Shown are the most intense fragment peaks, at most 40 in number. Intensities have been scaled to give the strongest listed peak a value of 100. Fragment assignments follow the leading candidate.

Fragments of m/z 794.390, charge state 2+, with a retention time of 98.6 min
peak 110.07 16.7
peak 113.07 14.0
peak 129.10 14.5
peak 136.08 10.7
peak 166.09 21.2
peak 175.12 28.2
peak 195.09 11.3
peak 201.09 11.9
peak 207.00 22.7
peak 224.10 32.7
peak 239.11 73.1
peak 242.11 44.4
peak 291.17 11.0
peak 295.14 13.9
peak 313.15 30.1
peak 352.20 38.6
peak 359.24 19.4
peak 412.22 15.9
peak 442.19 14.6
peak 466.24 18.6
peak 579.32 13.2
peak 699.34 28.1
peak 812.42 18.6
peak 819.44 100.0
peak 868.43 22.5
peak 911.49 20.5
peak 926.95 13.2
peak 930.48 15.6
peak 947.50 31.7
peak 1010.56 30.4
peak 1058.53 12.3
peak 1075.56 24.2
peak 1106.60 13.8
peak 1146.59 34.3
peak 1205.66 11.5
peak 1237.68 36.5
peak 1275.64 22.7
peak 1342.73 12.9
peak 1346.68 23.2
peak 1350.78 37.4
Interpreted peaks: y1 +R 175.12 | y3 +AL 359.24 | y7 819.44 | y8 +Q 947.50 | y9 +Q 1075.56 | y10 +A 1146.59 | y11 +E 1275.64 | y12 +A 1346.68 | b2 +(+42.01)-AQ 242.11 | b3 +A 313.15 | b4 +E 442.19 | y8-NH3 930.48 | y9-NH3 1058.53 | b2-H2O 224.10 | b3-H2O 295.14 | AE internal 201.09
Candidates:
1. (+42.01)-AQAEAQQPTFDALR, probability 99%
Explained intensity: 47% | Backbone bonds with an ion: 8 of 13 | Protein match: Plectin (PLEC, Q15149) | Species: Homo sapiens | Observed mass: 1586.765 Da | Order taken from the database: A1-Q2, P8-D11, A12-L13

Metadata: Sampled organism(s): Homo sapiens. The sample: strain: OVISE; material: cultured cells; genotype: ARID1A mutant with tet-inducible wild-type ARID1A; treatment: doxycycline (ARID1A induction); dose: 1 µg/ml; time: 96 h; medium: RPMI 1640 with 10% fetal calf serum. The protease here was trypsin. MS/MS fragmentation: HCD.